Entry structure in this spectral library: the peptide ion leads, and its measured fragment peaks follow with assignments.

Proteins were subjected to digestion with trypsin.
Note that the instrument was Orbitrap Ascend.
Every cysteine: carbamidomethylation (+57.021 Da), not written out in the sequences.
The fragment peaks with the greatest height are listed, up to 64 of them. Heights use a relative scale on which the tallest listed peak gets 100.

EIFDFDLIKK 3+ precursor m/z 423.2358
102.055/2 [a(1)]
103.054/3
110.071/2
118.032/3
120.081/100 [imm. F]
120.547/2
120.553/3
120.559/4
120.565/4
120.571/15
120.577/5
120.589/3
120.595/3
129.066/15
129.102/14 [y(1)-H2O]
130.086/7 [y(1)-NH3]
143.477/2
143.484/2
147.113/13 [y(1)]
170.118/2
175.119/3
183.149/4
191.118/3
197.128/64
199.181/2
201.123/2 [DL-CO internal]
215.139/24 [a(2)]
217.097/11
225.123/4 [b(2)-H2O]
229.118/3 [DL internal]
235.093/2
235.108/33 [FD-CO internal]
242.186/5 [IK internal]
243.134/3 [b(2)]
251.191/4 [y(4) 2+]
260.197/2
263.103/26 [FD internal]
275.208/15 [y(2)]
342.202/2 [DLI internal]
342.527/8 [y(8) 3+]
364.136/2
376.186/7 [IFD internal]
378.129/9 [DFD internal]
382.239/19 [y(6) 2+]
388.292/9 [y(3)]
430.747/3 [y(7)-H2O 2+]
439.753/29 [y(7) 2+]
491.212/4 [DFDL internal]
501.376/10 [y(4)]
504.280/3 [y(8)-H2O 2+]
513.237/3
513.287/51 [y(8) 2+]
513.746/2
525.199/3 [FDFD internal]
528.817/2
566.293/4
575.311/2
604.295/3
616.403/25 [y(5)]
638.282/3
749.415/3
763.471/27 [y(6)]
860.486/2 [y(7)-H2O]
878.497/23 [y(7)]
Confidence: near certain, 99%

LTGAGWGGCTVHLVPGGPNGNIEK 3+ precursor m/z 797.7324
142.123/4
143.480/7
159.076/12 [TG internal]
159.092/5 [imm. W]
175.119/6
187.144/12 [a(2)]
197.129/4 [b(2)-H2O]
215.139/11 [b(2)]
254.150/12 [b(3)-H2O]
272.160/4 [b(3)]
274.187/4
288.119/15
315.203/5 [a(4)]
343.198/4 [b(4)]
401.202/5
403.230/4
491.751/22 [y(10) 2+]
518.258/10
558.300/7 [a(6)]
568.287/5 [b(6)-H2O]
586.297/7 [b(6)]
599.278/7 [b(12) 2+]
638.790/5
655.819/7 [b(13) 2+]
691.858/4
695.334/4
705.356/11 [b(14) 2+]
725.343/4
760.372/7
776.725/6
791.728/11 [p-H2O 3+]
792.059/17 [p-NH3 3+]
802.430/11
824.408/13
866.942/5
873.469/23
874.942/7 [y(17) 2+]
875.446/9 [y(17) 2+ M+1]
885.443/4 [y(9)]
903.451/47 [y(18) 2+]
931.463/10
964.487/5 [y(10)-H2O]
965.474/5 [y(10)-NH3]
968.441/4
982.495/100 [y(10)]
995.986/18
996.489/29 [y(19) 2+]
1002.510/15
1010.489/5
1016.447/6
1025.001/28 [y(20) 2+]
1052.527/10
1060.524/6 [y(21) 2+]
1067.510/9
1081.566/14 [y(11)]
1089.030/29 [y(22) 2+]
1115.595/13
1129.539/5
1139.557/7 [y(23) 2+]
1194.643/5 [y(12)]
1195.555/11
1262.630/4
1331.705/5 [y(13)]
1409.695/5 [b(14)]
Confidence: near certain, 99%

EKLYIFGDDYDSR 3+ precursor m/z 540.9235
120.081/86 [imm. F]
120.563/7
120.569/18 [b(2)-H2O 2+]
120.575/9
120.581/7
129.102/14
136.076/28 [imm. Y]
143.118/34
143.479/6
147.113/12
171.113/9
173.056/7 [GD internal]
175.119/13 [y(1)]
176.107/5
221.128/9
240.134/11 [b(2)-H2O]
242.186/21 [KL internal]
249.160/7 [LY-CO internal]
251.103/5
258.145/8 [b(2)]
262.151/50 [y(2)]
270.181/9
277.154/11 [LY internal]
288.083/5 [GDD internal]
320.124/7 [FGD internal]
325.188/6
353.219/11 [b(3)-H2O]
356.193/7
371.228/11 [b(3)]
377.177/31 [y(3)]
435.150/6 [FGDD internal]
472.251/8
478.692/5 [y(8)-H2O 2+]
484.733/8
487.695/13 [y(8) 2+]
515.873/11
516.073/7
516.280/18 [b(4)-H2O]
531.773/21
534.293/13 [b(4)]
539.246/6
577.793/6
582.304/6
601.371/9
627.327/8
629.304/5
629.365/27 [b(5)-H2O]
647.368/14
652.329/6
655.268/38 [y(5)]
681.361/7
686.327/6
686.825/9
711.346/9
770.295/33 [y(6)]
776.434/6 [b(6)-H2O]
809.302/13 [y(7)-H2O]
809.473/13
810.479/40
827.316/100 [y(7)]
881.450/6
909.544/6
968.462/8
974.384/25 [y(8)]
Confidence: near certain, 99%